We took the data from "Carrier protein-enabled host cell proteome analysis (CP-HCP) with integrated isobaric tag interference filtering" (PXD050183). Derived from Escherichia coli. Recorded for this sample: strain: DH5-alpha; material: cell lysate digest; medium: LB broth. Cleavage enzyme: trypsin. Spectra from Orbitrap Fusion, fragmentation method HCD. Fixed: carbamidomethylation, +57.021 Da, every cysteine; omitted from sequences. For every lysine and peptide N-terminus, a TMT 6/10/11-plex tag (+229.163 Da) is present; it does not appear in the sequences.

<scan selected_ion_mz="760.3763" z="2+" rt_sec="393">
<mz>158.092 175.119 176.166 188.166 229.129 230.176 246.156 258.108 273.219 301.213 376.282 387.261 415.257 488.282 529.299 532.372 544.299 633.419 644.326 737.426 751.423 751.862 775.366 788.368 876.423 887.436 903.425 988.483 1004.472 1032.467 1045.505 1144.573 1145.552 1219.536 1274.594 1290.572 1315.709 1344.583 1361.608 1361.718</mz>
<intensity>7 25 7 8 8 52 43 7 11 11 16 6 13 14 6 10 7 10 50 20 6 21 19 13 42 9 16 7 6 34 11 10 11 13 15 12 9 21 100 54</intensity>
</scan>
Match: ANNDMQELEAR
Probability: 99%
Alternatives: n/a
PTMs: only the fixed ones
Intensity explained: 47%
Cleavages seen: 10 of 10
Source protein: 2-amino-3-ketobutyrate coenzyme A ligase (kbl, P0AB78)
Organism: Escherichia coli
Observed mass: 1518.738 Da
Identified fragments: b4 (644.326) | y2 (246.156) | y7 (876.423) | b7 (1032.467) | y1 (175.119) | prec-NH3++ (751.862) | b5 (775.366) | b6 (903.425) | b9 (1274.594) | y4 (488.282) | y10 (1219.536) | b2 (415.257) | b8 (1145.552) | y2-NH3 (229.129) | y1-NH3 (158.092) | int QE (258.108) | a2 (387.261) | b3 (529.299) | a7 (1004.472)